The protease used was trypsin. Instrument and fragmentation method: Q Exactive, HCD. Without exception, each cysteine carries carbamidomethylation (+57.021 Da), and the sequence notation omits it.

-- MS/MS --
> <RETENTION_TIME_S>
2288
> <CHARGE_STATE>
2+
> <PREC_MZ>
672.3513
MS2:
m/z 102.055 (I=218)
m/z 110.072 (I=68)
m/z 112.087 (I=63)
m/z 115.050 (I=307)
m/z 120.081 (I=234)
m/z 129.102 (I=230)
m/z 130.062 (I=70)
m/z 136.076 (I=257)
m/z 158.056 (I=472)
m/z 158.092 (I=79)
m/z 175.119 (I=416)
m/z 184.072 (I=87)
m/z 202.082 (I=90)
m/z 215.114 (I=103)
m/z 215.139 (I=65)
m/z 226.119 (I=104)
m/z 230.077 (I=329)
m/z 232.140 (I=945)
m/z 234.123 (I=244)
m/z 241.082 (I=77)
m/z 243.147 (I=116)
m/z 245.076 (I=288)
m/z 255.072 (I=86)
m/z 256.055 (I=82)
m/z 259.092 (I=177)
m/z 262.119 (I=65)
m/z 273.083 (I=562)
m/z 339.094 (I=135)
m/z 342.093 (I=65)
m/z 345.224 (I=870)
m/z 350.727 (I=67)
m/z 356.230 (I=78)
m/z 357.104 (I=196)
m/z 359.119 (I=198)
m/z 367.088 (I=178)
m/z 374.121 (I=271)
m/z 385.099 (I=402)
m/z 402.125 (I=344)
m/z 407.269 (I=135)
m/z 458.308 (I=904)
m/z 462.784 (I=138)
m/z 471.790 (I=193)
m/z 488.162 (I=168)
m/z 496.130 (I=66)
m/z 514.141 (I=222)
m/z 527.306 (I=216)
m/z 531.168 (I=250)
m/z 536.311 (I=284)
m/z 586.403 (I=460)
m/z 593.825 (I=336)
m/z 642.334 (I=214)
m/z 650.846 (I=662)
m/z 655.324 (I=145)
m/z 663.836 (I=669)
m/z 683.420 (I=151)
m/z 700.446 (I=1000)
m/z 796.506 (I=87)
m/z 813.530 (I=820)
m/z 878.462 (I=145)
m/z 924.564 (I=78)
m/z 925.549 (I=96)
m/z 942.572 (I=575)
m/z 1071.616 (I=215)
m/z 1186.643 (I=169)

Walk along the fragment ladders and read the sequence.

The uncharged mass of the precursor at m/z 672.3513 (2+) is 1342.688 Da.

y ladder as read from the C-terminus, with water plus a proton (19.018) as the base:
y1 175.119: +156.101 = R
y2 232.140: +57.021 = G
y3 345.224: +113.084 = L/I
y4 458.308: +113.084 = L/I
y5 586.403: +128.095 = K
y6 700.446: +114.043 = N
y7 813.530: +113.084 = L/I
y8 942.572: +129.042 = E
y9 1071.616: +129.044 = E
y10 1186.643: +115.027 = D
Beyond the last y ion, up to the whole peptide (MH+): 157.05 = N with the terminal +43.01

b ladder as read from the N-terminus, with a proton (1.007) as the base:
b1 158.056: +157.049 = N with the terminal +43.01
b2 273.083: +115.027 = D
b3 402.125: +129.042 = E
b4 531.168: +129.043 = E

Record: peptide (carb)-NDEELNKLLGR, matched; mass 1342.684 Da, calculated. The ladders do not distinguish L from I.

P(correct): 0.90
Matched peaks: {"y6": 700.446, "y2": 232.140, "y4": 458.308, "y3": 345.224, "y7": 813.530, "precursor-NH3^2": 663.836, "y8": 942.572, "b2": 273.083, "b1": 158.056, "y5": 586.403, "y1": 175.119, "b3-NH3": 385.099, "b3": 402.125, "y10^2": 593.825, "internal-DE": 245.076, "y9^2": 536.311, "internal-DEE": 374.121, "b4": 531.168, "b4-NH3": 514.141, "imm. E": 102.055, "y9-H2O^2": 527.306, "y9": 1071.616, "y8^2": 471.790, "internal-EE": 259.092, "y10": 1186.643, "y6-NH3": 683.420, "y8-H2O^2": 462.784, "y7^2": 407.269, "internal-NK": 243.147, "y2-NH3": 215.114, "y8-NH3": 925.549, "y7-NH3": 796.506, "b2-H2O": 255.072, "b2-NH3": 256.055, "y1-NH3": 158.092, "internal-LNK": 356.230, "y8-H2O": 924.564, "internal-EE-H2O": 241.082, "a1": 130.062, "y6^2": 350.727, "imm. R-NH3": 112.087}